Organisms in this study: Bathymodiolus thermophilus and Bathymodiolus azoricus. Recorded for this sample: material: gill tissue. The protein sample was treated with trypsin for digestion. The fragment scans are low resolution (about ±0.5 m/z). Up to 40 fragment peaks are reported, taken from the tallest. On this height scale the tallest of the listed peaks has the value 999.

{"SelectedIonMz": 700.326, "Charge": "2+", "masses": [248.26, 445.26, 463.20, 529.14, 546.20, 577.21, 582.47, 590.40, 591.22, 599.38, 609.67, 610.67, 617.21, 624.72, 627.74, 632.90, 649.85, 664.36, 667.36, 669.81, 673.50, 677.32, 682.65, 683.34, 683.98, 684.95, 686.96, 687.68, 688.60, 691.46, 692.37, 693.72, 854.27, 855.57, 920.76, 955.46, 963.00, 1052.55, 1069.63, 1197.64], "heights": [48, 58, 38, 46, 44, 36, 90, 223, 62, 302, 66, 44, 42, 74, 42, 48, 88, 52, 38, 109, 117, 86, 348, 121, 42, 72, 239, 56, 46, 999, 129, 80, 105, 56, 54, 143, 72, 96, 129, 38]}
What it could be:
#1 TTQNTYNNNTTK, 0.99
PTMs: none
Molecular formula: C56H90N18O24
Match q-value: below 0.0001
Measured neutral mass: 1398.637 Da
Order taken from the database: Y6-N7, N9-T10, T11-K12
Peak annotations:
- 248.26: y2 +TK
- 463.20: y4 +NT
- 577.21: y5 +N
- 854.27: y7 +YN
- 955.46: y8 +T
- 1069.63: y9 +N
- 1197.64: y10 +Q
- 599.38: y10(2+)
- 649.85: y11(2+) +T
- 546.20: b5
- 673.50: y6-18
- 1052.55: y9-17
- 590.40: y10-18(2+)
- 529.14: b5-17